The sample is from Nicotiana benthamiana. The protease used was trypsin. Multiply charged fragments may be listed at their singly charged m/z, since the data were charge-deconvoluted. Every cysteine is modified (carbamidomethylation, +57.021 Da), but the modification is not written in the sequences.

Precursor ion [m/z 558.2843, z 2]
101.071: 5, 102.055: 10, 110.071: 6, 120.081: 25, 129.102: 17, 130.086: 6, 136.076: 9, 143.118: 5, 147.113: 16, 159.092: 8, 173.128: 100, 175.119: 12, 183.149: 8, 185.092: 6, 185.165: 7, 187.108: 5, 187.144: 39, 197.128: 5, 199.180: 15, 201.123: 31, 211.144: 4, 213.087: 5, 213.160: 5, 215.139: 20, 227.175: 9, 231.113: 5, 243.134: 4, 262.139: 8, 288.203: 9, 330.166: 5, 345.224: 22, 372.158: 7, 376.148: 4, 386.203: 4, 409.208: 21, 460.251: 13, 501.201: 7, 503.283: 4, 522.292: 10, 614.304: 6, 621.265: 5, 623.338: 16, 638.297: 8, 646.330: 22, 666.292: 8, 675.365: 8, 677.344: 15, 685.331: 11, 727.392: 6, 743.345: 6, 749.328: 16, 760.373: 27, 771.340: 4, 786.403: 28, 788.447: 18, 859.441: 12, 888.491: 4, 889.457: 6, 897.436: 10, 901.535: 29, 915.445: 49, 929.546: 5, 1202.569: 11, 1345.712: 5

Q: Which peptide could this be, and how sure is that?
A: SLEYTIFDK (almost certain, 99%)

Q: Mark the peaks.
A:
147.11 → y1
262.14 → y2
409.21 → y3
522.29 → y4
623.34 → y5
786.40 → y6
915.45 → y7
201.12 → b2
330.17 → b3
129.10 → y1-H2O
130.09 → y1-NH3
897.44 → y7-H2O
173.13 → a2
102.06 → E immonium
120.08 → F immonium
136.08 → Y immonium